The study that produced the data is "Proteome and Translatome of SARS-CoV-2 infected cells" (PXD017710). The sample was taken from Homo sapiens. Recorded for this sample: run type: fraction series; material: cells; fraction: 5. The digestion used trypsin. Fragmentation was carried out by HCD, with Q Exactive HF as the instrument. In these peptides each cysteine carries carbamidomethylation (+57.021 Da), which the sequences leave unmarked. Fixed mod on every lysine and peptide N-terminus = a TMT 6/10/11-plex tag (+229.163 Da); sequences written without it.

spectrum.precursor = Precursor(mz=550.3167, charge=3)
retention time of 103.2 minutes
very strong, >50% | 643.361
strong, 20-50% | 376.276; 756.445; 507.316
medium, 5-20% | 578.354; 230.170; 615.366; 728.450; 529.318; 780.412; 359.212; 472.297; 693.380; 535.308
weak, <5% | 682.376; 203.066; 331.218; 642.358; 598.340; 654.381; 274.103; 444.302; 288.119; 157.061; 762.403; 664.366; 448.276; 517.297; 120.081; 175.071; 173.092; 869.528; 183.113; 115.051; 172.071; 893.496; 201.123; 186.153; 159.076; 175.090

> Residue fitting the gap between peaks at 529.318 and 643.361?
Taking the difference yields 114.043, in agreement with asparagine (N), residue mass 114.043.

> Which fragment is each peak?
y1 +K	376.28
y2 +M	507.32
y3 +A	578.35
y4 +D	693.38
y5 +S	780.41
y6 +I	893.50
b1 +E	359.21
b2 +I	472.30
b3 +G	529.32
b4 +N	643.36
b5 +I	756.45
b6 +I	869.53
y5-H2O	762.40
a1	331.22
a2	444.30
a4	615.37
a5	728.45
internal-GN	172.07
internal-SD-CO	175.07
internal-IS-H2O	183.11
internal-IS	201.12
internal-SD	203.07
internal-SDA	274.10
tag ion	230.17

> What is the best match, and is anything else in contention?
EIGNIISDAMK
Confidence: 0.99

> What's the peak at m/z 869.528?
The peak at m/z 869.528 is b6: the first 6 residues (EIGNII), charge 1+.